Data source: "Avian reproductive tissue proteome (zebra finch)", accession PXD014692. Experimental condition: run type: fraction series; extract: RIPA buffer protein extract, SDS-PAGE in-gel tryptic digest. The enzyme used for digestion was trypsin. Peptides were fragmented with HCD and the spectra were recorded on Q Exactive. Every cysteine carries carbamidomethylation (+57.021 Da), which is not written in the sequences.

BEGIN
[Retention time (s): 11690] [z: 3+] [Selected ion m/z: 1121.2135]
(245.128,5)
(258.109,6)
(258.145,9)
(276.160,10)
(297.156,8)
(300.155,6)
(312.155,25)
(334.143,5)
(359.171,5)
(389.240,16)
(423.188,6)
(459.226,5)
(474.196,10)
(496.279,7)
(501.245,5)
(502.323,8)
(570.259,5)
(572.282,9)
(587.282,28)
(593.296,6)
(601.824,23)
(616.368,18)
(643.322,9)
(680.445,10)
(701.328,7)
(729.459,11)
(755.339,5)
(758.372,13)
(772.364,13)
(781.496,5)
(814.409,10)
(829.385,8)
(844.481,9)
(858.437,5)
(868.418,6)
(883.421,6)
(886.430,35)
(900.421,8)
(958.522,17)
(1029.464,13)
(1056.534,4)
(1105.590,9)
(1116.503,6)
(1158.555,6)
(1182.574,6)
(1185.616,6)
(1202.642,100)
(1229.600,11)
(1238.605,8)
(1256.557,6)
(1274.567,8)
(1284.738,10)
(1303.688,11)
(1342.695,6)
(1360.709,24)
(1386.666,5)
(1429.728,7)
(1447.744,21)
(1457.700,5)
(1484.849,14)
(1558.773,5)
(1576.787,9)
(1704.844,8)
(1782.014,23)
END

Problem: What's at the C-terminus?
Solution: Lysine, K.

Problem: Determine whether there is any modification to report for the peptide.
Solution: None to report.

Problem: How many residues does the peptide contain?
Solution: Residues: 32.

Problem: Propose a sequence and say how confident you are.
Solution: GLEPVDFQPQAGFAAEGAESGTPFNDINLLEK (prob. 99%)

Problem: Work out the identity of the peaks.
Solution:
| m/z | ion |
|---|---|
| 389.240 | y3 |
| 502.323 | y4 |
| 616.368 | y5 |
| 844.481 | y7 |
| 958.522 | y8 |
| 1105.590 | y9 |
| 1202.642 | y10 |
| 601.824 | y10++ |
| 1303.688 | y11 |
| 1360.709 | y12 |
| 1447.744 | y13 |
| 1576.787 | y14 |
| 1704.844 | y16 |
| 1238.605 | y24++ |
| 300.155 | b3 |
| 496.279 | b5 |
| 758.372 | b7 |
| 886.430 | b8 |
| 1182.574 | b11 |
| 1386.666 | b13 |
| 1457.700 | b14 |
| 258.145 | y2-H2O |
| 1185.616 | y10-NH3 |
| 1342.695 | y12-H2O |
| 1429.728 | y13-H2O |
| 1558.773 | y14-H2O |
| 1229.600 | y24-H2O++ |
| 593.296 | b6-H2O |
| 868.418 | b8-H2O |
| 858.437 | a8 |
| 245.128 | internal PF |
| 258.109 | internal AEG |
| 297.156 | internal PQA |
| 312.155 | internal PVD |
| 359.171 | internal PFN |
| 459.226 | internal PVDF |
| 474.196 | internal PFND |
| 501.245 | internal FQPQ |
| 572.282 | internal PQAGFA |
| 587.282 | internal PVDFQ |
| 701.328 | internal PFNDIN |
Further peaks fit a co-eluting peptide: M(ox)SVQPTVSLGGFEITPPVVLR (2+), giving b3 334.143, y6 680.445, y7 781.496, y12 1284.738, y14 1484.849, y17 1782.014